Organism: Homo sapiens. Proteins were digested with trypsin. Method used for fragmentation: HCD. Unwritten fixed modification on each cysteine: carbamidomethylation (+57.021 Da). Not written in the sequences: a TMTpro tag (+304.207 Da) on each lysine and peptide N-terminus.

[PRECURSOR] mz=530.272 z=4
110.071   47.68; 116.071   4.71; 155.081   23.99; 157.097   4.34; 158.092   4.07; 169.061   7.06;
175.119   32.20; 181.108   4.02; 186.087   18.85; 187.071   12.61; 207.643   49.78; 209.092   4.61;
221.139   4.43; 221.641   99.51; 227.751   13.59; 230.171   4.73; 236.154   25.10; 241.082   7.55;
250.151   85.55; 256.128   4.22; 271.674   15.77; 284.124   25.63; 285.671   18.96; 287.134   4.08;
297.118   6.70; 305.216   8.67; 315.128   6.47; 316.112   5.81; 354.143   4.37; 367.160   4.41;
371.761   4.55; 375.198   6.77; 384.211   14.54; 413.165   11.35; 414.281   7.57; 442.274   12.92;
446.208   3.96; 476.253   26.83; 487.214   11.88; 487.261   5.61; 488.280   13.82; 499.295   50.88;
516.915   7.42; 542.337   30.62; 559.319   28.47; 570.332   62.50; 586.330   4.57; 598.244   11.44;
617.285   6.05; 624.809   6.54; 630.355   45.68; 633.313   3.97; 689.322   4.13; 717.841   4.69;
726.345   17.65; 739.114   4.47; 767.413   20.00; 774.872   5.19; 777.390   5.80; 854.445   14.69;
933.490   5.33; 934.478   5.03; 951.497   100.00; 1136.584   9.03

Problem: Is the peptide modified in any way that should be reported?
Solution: Nope.

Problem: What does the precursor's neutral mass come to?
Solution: 2117.059 Da, which is the difference m/z − 1.00728 multiplied by 4.

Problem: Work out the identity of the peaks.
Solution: y1 +R 175.119 | y3 +AE 375.198 | y4 +L 488.280 | y5 +A 559.319 | y6 +A 630.355 | y7 +H 767.413 | y7++ 384.211 | y8 +S 854.445 | y9 +P 951.497 | y9++ 476.253 | y11 +GQ 1136.584 | y12++ +E 633.313 | y14++ +GE 726.345 | y15++ +P 774.872 | y15+++ 516.915 | b1 +H 442.274 | b1++ 221.641 | b2 +G 499.295 | b2++ 250.151 | b3 +A 570.332 | b3++ 285.671 | y1-NH3 158.092 | y2-NH3 287.134 | y9-H2O 933.490 | y9-NH3 934.478 | y13-NH3++ 689.322 | y14-NH3++ 717.841 | a1 414.281 | a3 542.337 | int(PG) 155.081 | int(GE-H2O) 169.061 | int(GQ) 186.087 | int(GE) 187.071 | int(PGE) 284.124 | int(EGQ-H2O) 297.118 | int(EGQ) 315.128 | int(GEE) 316.112 | int(PGEE) 413.165 | int(PGEEGQ) 598.244 | imm(H) 110.071 | tag ion 305.216

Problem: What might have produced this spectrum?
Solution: HGAPGEEGQPSHAALAER, probability 99%

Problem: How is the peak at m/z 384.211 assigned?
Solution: It is y7++ at m/z 384.211: the last 7 residues (HAALAER), charge 2+.

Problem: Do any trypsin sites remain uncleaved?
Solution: Missed sites: 0.

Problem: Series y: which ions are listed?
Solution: y1, y3, y4, y5, y6, y7, y8, y9, y11, y12, y14 and y15.